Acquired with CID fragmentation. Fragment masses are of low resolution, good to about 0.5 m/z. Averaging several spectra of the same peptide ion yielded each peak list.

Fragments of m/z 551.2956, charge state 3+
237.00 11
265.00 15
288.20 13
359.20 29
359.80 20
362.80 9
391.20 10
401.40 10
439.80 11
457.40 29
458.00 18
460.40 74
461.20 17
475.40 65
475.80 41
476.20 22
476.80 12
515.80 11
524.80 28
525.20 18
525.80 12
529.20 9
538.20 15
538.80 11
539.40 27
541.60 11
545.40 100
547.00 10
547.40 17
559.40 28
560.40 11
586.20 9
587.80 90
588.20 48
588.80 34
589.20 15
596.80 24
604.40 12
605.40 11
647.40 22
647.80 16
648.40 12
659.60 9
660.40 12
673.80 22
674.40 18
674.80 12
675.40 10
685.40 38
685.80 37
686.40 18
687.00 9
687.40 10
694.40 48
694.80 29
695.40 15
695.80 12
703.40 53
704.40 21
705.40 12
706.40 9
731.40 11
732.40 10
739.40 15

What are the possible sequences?
YTPLEVAM[Oxidation]ATVTALR
Assignment confidence: 99%

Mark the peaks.
288.20 = y2+, 359.20 = y3+, 460.40 = y4+, 559.40 = y5+, 660.40 = y6+, 731.40 = y7+, 439.80 = y8++, 524.80 = y10++, 694.40 = y13++, 604.40 = b5+, 703.40 = b6+, 547.40 = b10++, 596.80 = b11++, 647.40 = b12++, 739.40 = b14++, 587.80 = b11-H2O++, 475.40 = y9++ or b4+, 685.40 = b6-H2O+ or y13-H2O++, 545.40 = precursor-H2O+++, 461.20 = y4+ iso1, 560.40 = y5+ iso1, 704.40 = b6+ iso1

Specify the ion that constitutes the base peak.
m/z: 545.40 | Ion: precursor-H2O+++ | Description: the whole peptide after loss of water